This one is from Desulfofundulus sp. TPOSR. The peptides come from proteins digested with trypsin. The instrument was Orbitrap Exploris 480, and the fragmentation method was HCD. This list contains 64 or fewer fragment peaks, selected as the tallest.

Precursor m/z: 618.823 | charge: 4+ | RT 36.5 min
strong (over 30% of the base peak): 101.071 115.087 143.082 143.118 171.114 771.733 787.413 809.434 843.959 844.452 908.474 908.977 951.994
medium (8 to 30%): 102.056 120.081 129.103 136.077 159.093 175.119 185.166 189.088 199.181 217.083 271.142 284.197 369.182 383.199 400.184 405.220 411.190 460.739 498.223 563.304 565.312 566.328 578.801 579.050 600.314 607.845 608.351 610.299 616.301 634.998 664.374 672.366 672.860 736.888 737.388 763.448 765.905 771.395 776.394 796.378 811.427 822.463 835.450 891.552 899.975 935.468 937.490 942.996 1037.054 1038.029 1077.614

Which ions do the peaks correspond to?
immonium Q at 101.071, immonium E at 102.056, a2 at 115.087, immonium Y at 136.077, b2 at 143.082, internal GI-CO at 143.118, immonium W at 159.093, internal GI at 171.114, y1 at 175.119, internal SE-CO at 189.088, internal SE at 217.083, b3 at 271.142, b4 at 400.184, y4 at 565.312, y9++ at 607.845, y9++ 13C at 608.351, y15+++ at 634.998, y5 at 664.374, y10++ at 672.366, y11++ at 736.888, y11++ 13C at 737.388, y6 at 763.448, y12++ at 787.413, y13-NH3++ at 835.450, y13++ at 843.959, y7 at 891.552, y14++ at 908.474, y14++ 13C at 908.977, y15-H2O++ at 942.996, y15++ at 951.994, y17++ at 1037.054, y8 at 1077.614

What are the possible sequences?
- AAQEGISELTEEHWKVVNYLR, 99%

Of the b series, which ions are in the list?
b2, b3 and b4.

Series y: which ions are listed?
y1, y4, y5, y6, y7, y8, y9, y10, y11, y12, y13, y14, y15 and y17.

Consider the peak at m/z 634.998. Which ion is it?
The peak at m/z 634.998 is the ion y15+++, which here means the last 15 residues (SELTEEHWKVVNYLR), charge 3+.

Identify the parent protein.
tRNA 2-thiouridine synthesizing protein E (SAMN02745219_00880, A0A1M6DA88, Desulfofundulus thermosubterraneus), residues 34 to 54.